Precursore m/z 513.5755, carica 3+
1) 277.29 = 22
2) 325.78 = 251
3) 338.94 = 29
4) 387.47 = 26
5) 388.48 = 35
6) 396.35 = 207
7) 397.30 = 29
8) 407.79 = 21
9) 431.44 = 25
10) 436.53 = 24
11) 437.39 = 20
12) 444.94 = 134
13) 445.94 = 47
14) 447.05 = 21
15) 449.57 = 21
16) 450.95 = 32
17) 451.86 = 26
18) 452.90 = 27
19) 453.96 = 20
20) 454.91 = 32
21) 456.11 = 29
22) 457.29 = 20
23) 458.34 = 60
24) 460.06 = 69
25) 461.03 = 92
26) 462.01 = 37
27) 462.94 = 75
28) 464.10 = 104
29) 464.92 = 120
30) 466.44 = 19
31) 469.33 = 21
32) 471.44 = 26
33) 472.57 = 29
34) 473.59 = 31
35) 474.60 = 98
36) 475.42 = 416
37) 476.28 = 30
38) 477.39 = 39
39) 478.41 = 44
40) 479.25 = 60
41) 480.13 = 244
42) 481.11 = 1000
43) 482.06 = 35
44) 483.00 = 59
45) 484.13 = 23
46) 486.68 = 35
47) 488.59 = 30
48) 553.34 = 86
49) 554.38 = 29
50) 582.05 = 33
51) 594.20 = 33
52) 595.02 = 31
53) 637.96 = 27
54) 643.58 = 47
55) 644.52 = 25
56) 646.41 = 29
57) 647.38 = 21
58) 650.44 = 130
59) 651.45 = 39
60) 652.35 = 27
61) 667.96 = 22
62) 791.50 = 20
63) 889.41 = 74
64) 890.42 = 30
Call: S(ph)PPRQQDPPSPPR (confidence 90%)
PTMs: phosphorylation on S1 | Precursor mass error: +0.5 ppm | Bonds covered: 3 of 12 | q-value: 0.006 | Protein's organism: Arabidopsis thaliana | Measured neutral mass: 1537.705 Da
Explained peaks:
325.78	y6 2+
338.94	b6-H3PO4 2+
396.35	b7-H3PO4 2+
444.94	b8-H3PO4 2+
481.11	parent-H3PO4 3+
553.34	y5
554.38	y5 isotope
646.41	b5
650.44	y6
651.45	y6 isotope
791.50	b7-H3PO4
889.41	b7
890.42	b7 isotope

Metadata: The biological source of the sample is Arabidopsis thaliana. Sample details: material: whole cell extract phosphopeptides; treatment: in vitro kinase reaction with SnRK2.6; extract: phosphopeptide enrichment; atp label: 16O4-ATP and 18O4-ATP reactions mixed. Protein digestion was performed with trypsin. MS instrument: LTQ Orbitrap Velos. Expect fragment mass errors of up to 0.5 m/z.